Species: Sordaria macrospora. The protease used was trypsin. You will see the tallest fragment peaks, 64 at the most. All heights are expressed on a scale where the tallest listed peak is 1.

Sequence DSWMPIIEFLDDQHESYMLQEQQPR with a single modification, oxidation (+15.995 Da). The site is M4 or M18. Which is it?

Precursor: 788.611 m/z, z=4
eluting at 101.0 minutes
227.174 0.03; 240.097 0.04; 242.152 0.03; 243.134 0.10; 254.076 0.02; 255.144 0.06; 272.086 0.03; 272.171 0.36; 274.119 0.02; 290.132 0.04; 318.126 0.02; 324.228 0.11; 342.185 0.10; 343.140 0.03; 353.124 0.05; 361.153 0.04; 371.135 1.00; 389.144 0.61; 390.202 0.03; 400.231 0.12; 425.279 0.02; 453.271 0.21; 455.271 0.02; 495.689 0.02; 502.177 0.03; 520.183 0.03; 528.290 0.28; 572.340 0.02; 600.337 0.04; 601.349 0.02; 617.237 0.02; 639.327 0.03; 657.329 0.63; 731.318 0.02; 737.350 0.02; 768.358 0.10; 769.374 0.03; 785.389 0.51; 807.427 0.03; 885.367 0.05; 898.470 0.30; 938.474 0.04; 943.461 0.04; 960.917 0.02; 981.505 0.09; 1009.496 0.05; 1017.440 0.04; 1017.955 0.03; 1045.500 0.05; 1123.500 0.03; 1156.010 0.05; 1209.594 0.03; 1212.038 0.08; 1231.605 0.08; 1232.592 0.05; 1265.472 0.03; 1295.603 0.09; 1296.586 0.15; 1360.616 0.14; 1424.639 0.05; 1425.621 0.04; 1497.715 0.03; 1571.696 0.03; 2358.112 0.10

The site is M18: DSWMPIIEFLDDQHESYM(ox)LQEQQPR. The modification must be on M18, not on M4, to fit y8 at 1045.500, b10 at 1232.592 and y10 at 1295.603.

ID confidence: 0.99
Annotation: 227.174 is internal II, 243.134 is internal IE, 255.144 is y2-NH3, 272.171 is y2, 274.119 is internal SW, 290.132 is internal WM-CO, 318.126 is internal WM, 324.228 is internal PII, 342.185 is internal MPI, 361.153 is a3, 371.135 is b3-H2O, 389.144 is b3, 390.202 is internal IEF, 400.231 is y3, 453.271 is internal PIIE, 502.177 is b4-H2O, 520.183 is b4, 528.290 is y4, 600.337 is internal PIIEF, 617.237 is b5, 639.327 is y5-H2O, 657.329 is y5, 768.358 is y6-NH3, 785.389 is y6, 898.470 is y7, 981.505 is y8-CH4SO, 1045.500 is y8, 1231.605 is y10-CH4SO, 1232.592 is b10, 1295.603 is y10, 1424.639 is y11